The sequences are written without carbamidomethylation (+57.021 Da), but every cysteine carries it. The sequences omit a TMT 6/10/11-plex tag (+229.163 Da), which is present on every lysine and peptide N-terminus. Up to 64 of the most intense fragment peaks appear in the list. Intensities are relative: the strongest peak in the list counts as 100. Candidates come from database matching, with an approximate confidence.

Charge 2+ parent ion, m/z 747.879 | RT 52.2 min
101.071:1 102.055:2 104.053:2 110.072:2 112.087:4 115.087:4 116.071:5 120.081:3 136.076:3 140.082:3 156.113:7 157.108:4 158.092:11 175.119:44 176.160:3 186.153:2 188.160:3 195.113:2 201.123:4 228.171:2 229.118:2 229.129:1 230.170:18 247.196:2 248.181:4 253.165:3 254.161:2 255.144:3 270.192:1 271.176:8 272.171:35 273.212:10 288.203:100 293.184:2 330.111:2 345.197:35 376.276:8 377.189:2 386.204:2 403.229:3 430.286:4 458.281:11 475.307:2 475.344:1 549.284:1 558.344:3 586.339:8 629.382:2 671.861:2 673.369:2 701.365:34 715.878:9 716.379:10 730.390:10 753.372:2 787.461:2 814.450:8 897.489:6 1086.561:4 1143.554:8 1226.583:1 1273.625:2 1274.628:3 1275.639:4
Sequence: DLQDLM[Oxidation]MDLR, 60%; else DLQDLMM[Oxidation]DLR, 35%
The peaks do not settle the modification site.
From protein: Mitochondrial potassium channel (Ccdc51, Q3URS9) | Location: 258-267 | Measured neutral mass: 1493.743 Da
Peak assignments, taking the likeliest candidate:
101.07,imm. Q
104.05,imm. M
112.09,imm. R-NH3
157.11,y1-H2O
158.09,y1-NH3
175.12,y1
201.12,DL-CO internal
229.12,DL internal
230.17,cleaved tag
270.19,y2-H2O
271.18,y2-NH3
288.20,y2
345.20,b1
386.20,y3-NH3
403.23,y3
430.29,a2
458.28,b2
558.34,a3
586.34,b3
673.37,a4
701.37,b4
715.88,p-CH4SO²⁺
716.38,p-CH4SO²⁺ isotope
730.39,y6-CH4SO
814.45,b5
897.49,b6-CH4SO
1086.56,y9-CH4SO
1143.55,b8-CH4SO

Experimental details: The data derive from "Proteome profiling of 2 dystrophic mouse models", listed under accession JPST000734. The origin of the sample is Mus musculus. The protease used was trypsin. Fragment spectra were generated by HCD and measured on Q Exactive.